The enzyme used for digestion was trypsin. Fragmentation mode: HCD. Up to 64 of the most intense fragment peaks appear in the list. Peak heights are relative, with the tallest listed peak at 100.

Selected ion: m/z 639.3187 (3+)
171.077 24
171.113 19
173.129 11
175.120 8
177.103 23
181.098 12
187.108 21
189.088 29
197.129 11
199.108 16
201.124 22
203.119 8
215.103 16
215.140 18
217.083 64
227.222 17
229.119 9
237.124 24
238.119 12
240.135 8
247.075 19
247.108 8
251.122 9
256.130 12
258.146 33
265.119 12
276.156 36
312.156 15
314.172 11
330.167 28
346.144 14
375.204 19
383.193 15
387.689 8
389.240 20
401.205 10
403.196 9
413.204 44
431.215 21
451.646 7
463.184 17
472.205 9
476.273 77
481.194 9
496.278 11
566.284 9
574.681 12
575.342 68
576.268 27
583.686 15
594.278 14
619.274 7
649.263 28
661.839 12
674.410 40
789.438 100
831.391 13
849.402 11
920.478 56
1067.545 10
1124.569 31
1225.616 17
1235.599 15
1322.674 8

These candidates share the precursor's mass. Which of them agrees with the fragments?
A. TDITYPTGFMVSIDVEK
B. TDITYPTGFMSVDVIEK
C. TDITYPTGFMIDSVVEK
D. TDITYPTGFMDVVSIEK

Answer: D
Matched ions (b and y): 13 for A, 14 for B, 13 for C and 17 for D.

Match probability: 99%
Peak annotations: 171.11 internal PT-CO; 173.13 internal SI-CO; 181.10 internal PT-H2O; 187.11 internal VS; 189.09 a2; 197.13 internal IT-H2O; 199.11 internal PT; 201.12 internal SI; 215.10 internal DV; 215.14 internal IT; 217.08 b2; 229.12 internal DI; 237.12 internal TY-CO; 238.12 internal PTG-H2O; 247.08 internal MD; 247.11 internal TY-H2O; 256.13 internal PTG; 258.15 y2-H2O; 265.12 internal TY; 276.16 y2; 312.16 b3-H2O; 314.17 internal DVV; 330.17 b3; 346.14 internal MDV; 389.24 y3; 401.21 internal DVVS; 403.20 internal PTGF; 413.20 b4-H2O; 431.22 b4; 476.27 y4; 566.28 a5; 575.34 y5; 576.27 b5-H2O; 594.28 b5; 649.26 internal PTGFMD; 661.84 y12++; 674.41 y6; 789.44 y7; 831.39 b8-H2O; 849.40 b8; 920.48 y8; 1067.55 y9; 1124.57 y10; 1225.62 y11; 1322.67 y12